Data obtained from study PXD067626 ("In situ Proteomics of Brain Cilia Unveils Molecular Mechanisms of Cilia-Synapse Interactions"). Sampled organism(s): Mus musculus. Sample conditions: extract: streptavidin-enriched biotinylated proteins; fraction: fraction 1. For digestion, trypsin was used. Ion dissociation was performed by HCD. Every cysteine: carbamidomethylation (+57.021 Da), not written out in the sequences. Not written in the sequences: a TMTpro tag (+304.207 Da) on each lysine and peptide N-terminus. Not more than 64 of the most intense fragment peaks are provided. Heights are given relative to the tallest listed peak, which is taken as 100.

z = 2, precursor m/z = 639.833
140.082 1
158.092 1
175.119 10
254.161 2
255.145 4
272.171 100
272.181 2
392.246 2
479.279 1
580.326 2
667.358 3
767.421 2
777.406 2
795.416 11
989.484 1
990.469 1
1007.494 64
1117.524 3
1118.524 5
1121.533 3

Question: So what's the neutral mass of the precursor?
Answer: 1277.651 Da; that is (m/z − 1.00728) times 2.

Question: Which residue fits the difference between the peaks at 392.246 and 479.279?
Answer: The interval measures 87.033 and matches serine (S), residue mass 87.032.

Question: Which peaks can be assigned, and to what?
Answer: 175.119 y(1), 272.171 y(2), 392.246 b(1), 479.279 b(2), 580.326 b(3), 667.358 b(4), 795.416 b(5), 1007.494 b(7), 158.092 y(1)-NH3, 254.161 y(2)-H2O, 255.145 y(2)-NH3, 777.406 b(5)-H2O, 989.484 b(7)-H2O, 990.469 b(7)-NH3, 767.421 a(5)

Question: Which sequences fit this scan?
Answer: SSTSQPDPR
Probability: 0.99

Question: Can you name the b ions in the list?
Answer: b1, b2, b3, b4, b5 and b7.

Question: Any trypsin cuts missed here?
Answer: There are none.